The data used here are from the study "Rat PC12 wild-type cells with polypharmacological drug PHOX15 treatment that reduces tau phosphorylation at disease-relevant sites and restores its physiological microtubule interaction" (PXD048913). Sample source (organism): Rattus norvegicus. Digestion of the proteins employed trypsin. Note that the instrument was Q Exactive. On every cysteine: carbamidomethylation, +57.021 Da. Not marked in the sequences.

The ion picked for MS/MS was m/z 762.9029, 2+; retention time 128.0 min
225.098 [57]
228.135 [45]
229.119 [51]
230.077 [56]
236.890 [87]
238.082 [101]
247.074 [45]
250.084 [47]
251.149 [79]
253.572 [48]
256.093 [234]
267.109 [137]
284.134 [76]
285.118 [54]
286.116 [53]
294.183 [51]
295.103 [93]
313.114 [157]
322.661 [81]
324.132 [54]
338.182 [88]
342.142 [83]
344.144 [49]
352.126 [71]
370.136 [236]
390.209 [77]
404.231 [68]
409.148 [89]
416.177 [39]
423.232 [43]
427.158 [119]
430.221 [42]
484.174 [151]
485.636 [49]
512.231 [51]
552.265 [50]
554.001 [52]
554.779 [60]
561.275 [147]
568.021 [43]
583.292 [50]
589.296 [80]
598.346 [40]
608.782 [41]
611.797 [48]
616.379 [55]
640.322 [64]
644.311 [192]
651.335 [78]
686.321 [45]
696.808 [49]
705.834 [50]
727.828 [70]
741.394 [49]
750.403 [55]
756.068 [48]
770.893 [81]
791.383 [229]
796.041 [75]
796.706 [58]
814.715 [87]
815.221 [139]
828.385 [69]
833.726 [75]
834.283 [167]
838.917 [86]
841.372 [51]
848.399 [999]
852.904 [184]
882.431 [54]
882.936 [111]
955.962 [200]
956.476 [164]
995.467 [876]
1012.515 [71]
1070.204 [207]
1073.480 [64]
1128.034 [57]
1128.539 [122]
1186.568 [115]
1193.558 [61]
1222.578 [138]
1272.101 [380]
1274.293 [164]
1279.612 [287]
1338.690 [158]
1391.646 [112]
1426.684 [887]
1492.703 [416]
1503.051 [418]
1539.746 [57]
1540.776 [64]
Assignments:
294.18 y2 +FK
552.27 y4 +EE
651.34 y5 +V
750.40 y6 +V
1338.69 y11
416.18 b4
512.23 b5-NH3
Best hit: SVDNLFVVVEEFK, 90%
Modified residues: none; Molecular formula: C71H109N15O22; Monoisotopic mass: 1523.7872 Da; Precursor error: +2.7 ppm; Explained intensity: 4%; Residues the ladder does not order: S1-V2, D3-N4, L5-V7, F12-K13